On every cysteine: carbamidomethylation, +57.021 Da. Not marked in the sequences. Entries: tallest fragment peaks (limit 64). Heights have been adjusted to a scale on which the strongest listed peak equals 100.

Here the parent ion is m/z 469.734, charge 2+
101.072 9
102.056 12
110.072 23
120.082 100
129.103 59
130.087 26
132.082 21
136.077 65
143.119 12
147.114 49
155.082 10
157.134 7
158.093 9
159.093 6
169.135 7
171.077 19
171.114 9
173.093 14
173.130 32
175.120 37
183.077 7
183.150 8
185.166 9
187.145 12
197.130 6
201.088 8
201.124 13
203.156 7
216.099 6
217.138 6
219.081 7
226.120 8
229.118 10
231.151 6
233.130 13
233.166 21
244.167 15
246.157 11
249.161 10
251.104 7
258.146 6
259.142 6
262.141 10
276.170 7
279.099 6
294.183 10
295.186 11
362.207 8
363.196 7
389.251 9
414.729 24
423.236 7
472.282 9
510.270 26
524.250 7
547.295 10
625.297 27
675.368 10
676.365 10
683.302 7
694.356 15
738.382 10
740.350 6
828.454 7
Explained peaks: 175.120 -> y1 +R; 276.170 -> y2 +T; 423.236 -> y3 +F; 510.270 -> y4 +S; 625.297 -> y5 +D; 738.382 -> y6 +L; 201.088 -> b2 +EA; 158.093 -> y1-NH3; 259.142 -> y2-NH3; 183.077 -> b2-H2O; 102.056 -> a1; 173.093 -> a2; 120.082 -> F immonium
Potential peptides:
#1 EALDSFTR (confident)
Calculated monoisotopic mass: 937.4505 Da
Backbone bonds with an ion: 6 of 7
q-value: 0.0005
Organism: Candida albicans

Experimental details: Origin (species): Candida albicans. The protease used was trypsin. The instrument in this experiment was LTQ Orbitrap Elite; ions were fragmented by HCD.